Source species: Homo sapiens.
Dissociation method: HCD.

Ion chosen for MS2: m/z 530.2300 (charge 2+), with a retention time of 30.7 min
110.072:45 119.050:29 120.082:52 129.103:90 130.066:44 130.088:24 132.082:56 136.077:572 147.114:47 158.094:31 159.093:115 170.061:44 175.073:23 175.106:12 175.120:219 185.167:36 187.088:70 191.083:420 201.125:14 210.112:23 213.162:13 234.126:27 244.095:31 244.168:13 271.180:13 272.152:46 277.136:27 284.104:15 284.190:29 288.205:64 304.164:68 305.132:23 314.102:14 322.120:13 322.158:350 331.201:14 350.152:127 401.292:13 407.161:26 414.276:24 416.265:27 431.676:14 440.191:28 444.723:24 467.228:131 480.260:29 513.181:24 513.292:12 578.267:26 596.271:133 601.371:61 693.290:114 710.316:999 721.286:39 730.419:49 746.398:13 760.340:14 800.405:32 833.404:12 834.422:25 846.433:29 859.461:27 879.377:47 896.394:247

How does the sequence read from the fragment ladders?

The precursor appears at m/z 530.2300 with charge 2+; its neutral mass is 1058.445 Da.

y series, reading in from the C-terminus, initial value water plus a proton (19.018):
y1 175.120: +156.102 = R
y2 304.164: +129.044 = E
y3 467.228: +163.064 = Y
y4 596.271: +129.043 = E
y5 710.316: +114.045 = N
y6 896.394: +186.078 = W
Final y -> MH+: 163.06 = Y

YWNEYER is the matched peptide, and its calculated mass is 1058.446 Da.

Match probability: 0.90
Ions assigned: 136.077 = Y immonium, 158.094 = y1-NH3, 159.093 = W immonium, 175.120 = y1, 244.095 = internal-NE, 304.164 = y2, 322.158 = a2, 350.152 = b2, 407.161 = internal-NEY, 440.191 = y6-NH3++, 467.228 = y3, 578.267 = y4-H2O, 596.271 = y4, 693.290 = y5-NH3, 710.316 = y5, 879.377 = y6-NH3, 896.394 = y6